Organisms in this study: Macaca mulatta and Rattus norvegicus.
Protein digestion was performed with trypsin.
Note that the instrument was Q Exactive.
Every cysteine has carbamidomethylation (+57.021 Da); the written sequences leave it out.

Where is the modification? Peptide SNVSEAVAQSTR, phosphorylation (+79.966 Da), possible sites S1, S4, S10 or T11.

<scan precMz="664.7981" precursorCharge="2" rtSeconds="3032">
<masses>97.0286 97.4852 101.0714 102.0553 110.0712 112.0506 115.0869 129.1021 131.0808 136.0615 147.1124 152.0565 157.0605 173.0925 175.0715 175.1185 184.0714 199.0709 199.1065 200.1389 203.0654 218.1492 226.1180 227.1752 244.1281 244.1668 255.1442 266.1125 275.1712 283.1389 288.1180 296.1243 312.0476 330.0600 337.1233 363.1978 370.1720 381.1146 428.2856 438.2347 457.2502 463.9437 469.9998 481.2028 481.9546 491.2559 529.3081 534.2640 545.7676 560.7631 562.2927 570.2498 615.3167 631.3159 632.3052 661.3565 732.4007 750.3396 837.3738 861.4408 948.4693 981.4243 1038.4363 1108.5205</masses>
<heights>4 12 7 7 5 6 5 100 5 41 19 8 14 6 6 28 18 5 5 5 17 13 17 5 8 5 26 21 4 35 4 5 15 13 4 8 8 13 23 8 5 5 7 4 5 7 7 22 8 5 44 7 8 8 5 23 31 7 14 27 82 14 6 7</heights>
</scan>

S1 is the site: S(+79.97)NVSEAVAQSTR. When tested against b3 at 381.1146 and y9 at 948.4693, the placement at S1 holds and the placement at S4 does not. With the modification on S1 there is a fit to y5 at 562.2927, y7 at 732.4007 and y9 at 948.4693; with it on S10 there is not. The site that agrees with y5 at 562.2927, y7 at 732.4007 and y9 at 948.4693 is S1 and not T11.

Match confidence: 99%
Identified fragments: 175.12 [y1], 363.20 [y3], 491.26 [y4], 562.29 [y5], 661.36 [y6], 732.40 [y7], 861.44 [y8], 948.47 [y9], 381.11 [b3], 184.07 [b2-H3PO4], 283.14 [b3-H3PO4], 370.17 [b4-H3PO4], 570.25 [b6-H3PO4], 288.12 [int(SEA)], 101.07 [immonium Q], 102.06 [immonium E]